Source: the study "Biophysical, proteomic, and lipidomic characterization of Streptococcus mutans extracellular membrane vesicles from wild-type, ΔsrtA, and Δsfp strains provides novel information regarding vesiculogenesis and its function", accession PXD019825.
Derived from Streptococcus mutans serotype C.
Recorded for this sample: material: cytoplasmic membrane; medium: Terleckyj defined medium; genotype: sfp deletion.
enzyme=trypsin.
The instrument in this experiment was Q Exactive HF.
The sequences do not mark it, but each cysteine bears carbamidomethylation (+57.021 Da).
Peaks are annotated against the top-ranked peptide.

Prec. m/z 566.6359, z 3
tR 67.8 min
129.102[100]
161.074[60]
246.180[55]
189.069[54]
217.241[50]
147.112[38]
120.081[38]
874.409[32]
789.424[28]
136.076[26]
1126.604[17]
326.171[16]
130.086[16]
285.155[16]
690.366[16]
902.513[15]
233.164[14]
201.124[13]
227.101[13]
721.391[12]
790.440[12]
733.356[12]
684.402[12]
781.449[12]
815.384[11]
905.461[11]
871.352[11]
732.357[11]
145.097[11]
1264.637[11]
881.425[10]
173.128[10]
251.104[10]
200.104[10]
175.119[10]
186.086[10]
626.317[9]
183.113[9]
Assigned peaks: y(1) 147.112; y(2) 246.180; y(6) 690.366; y(7) 789.424; y(8) 902.513; y(10) 1126.604; b(2) 189.069; y(1)-H2O 129.102; y(1)-NH3 130.086; a(2) 161.074; internal VNA 285.155
Candidates, best first: {"GMVNAVSHLVTVEDVK": "90%"}
Modified residues: none
Elemental formula: C73H124N20O24S
Calculated monoisotopic mass: 1696.8818 Da
Mass error: +2.4 ppm
Matched intensity: 51%
Cleavages seen: 7 of 15
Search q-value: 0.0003
Precursor neutral mass: 1696.886 Da
Order not fixed by the main ion series: G1-M2, V3-V6, S7-H8, T11-D14